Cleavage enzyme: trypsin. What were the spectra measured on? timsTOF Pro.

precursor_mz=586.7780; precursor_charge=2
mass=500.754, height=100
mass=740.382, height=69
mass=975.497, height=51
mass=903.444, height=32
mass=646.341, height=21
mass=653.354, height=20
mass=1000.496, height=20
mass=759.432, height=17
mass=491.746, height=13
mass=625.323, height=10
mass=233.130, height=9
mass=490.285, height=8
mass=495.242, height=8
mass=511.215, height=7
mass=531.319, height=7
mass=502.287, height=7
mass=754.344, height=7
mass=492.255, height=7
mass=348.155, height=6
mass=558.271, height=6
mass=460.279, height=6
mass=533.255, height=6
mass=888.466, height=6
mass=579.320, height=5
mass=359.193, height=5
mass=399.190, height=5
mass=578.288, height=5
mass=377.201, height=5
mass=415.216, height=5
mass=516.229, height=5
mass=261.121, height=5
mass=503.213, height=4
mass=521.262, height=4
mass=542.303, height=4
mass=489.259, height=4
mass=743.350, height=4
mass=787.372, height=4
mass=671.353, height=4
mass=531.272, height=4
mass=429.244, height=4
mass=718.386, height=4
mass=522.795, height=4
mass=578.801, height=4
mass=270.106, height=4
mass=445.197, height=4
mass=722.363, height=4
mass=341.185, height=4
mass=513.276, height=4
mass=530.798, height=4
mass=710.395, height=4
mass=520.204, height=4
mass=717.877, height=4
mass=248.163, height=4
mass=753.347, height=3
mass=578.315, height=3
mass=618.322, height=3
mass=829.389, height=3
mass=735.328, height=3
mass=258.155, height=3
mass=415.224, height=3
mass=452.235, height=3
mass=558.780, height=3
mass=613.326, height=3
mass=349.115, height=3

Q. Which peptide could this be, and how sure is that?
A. GDPYSYIETK
Probability correct: 0.99
Other possibilities: none in contention

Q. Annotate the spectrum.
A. 500.754 = y8 2+; 740.382 = y6; 903.444 = y7; 653.354 = y5; 1000.496 = y8; 491.746 = y8-H2O 2+; 233.130 = internal PY-CO; 490.285 = y4; 511.215 = internal PYSY; 348.155 = internal PYS; 558.271 = y9 2+; 359.193 = y3-H2O; 377.201 = y3; 261.121 = internal PY; 270.106 = b3; 722.363 = y6-H2O; 520.204 = b5; 248.163 = y2; 753.347 = internal PYSYIE; 452.235 = y7 2+